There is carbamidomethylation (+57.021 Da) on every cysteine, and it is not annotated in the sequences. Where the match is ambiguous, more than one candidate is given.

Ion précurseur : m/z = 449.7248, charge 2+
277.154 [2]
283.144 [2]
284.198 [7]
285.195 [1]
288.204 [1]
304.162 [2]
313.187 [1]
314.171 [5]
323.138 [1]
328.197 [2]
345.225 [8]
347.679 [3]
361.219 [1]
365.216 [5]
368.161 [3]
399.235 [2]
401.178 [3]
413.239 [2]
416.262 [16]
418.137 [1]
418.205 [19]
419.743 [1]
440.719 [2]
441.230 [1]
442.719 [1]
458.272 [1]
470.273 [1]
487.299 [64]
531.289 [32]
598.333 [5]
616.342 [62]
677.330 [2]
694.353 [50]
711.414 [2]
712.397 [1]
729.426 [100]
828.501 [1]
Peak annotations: {"y2": 304.162, "y3": 418.205, "y4": 531.289, "y5": 694.353, "y5²⁺": 347.679, "b3": 368.161, "y3-NH3": 401.178, "y5-NH3": 677.330, "precursor-H2O²⁺": 440.719}
Likeliest peptide: GFYLNER
How sure: 0.98
Elemental formula: C41H59N11O12
Mass error: +0.6 ppm
Share of listed intensity explained: 28%
Backbone bonds with an ion: 4 of 6
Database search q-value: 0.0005
Protein: Protein GrpE (grpE, P95333)
Residues: 197-203
Precursor neutral mass: 897.435 Da
Order taken from the database: G1-F2, E6-R7
Likely co-fragmented peptide: AVLEAAGIR [z=2] - b3 284.198, y2 288.204, y3 345.225, b4 413.239, y4 416.262, y5 487.299, y6 616.342, y7 729.426

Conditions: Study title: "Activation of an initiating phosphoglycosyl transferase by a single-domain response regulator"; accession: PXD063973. The sample was sourced from Myxococcus xanthus DK 1622. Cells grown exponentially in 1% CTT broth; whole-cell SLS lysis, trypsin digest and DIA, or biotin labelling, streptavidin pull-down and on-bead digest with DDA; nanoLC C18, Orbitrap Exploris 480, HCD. Experimental condition: strain: DK1622 background; material: cells. Digested with trypsin. MS/MS on Orbitrap Exploris 480, fragmentation by HCD.